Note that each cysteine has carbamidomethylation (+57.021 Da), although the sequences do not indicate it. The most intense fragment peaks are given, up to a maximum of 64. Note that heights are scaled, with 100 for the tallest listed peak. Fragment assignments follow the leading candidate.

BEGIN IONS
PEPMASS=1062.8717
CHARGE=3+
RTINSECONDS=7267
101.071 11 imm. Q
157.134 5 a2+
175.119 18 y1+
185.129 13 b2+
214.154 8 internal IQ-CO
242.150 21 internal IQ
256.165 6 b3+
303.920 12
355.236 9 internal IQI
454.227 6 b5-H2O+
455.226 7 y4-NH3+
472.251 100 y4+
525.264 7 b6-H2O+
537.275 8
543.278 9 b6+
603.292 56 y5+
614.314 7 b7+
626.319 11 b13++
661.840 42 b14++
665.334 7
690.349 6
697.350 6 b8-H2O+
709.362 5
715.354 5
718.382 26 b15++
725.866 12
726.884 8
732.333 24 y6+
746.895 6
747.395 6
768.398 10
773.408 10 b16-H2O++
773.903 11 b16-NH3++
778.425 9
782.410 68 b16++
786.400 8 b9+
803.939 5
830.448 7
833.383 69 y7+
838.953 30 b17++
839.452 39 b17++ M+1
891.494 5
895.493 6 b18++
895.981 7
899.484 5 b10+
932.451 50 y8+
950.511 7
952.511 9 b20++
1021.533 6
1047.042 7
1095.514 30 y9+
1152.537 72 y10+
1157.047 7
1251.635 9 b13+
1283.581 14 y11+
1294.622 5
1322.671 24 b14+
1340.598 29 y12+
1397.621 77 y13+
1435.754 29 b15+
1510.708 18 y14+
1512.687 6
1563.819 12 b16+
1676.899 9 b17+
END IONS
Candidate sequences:
1) LAASEAATAISHQAIQILGGMGYVTEMPAER: 99%
PTMs: none
Molecular formula: C137H224N38O45S2
Explained intensity: 87%
Protein match: Short-chain specific acyl-CoA dehydrogenase, mitochondrial (Acads, Q07417)
Residues: 350-380
Taxon: Mus musculus

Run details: The analysed material came from Mus musculus. Experimental condition: genotype: wild type; health: healthy. Protease for the digest: trypsin. Instrument and fragmentation method: Q Exactive HF-X, HCD.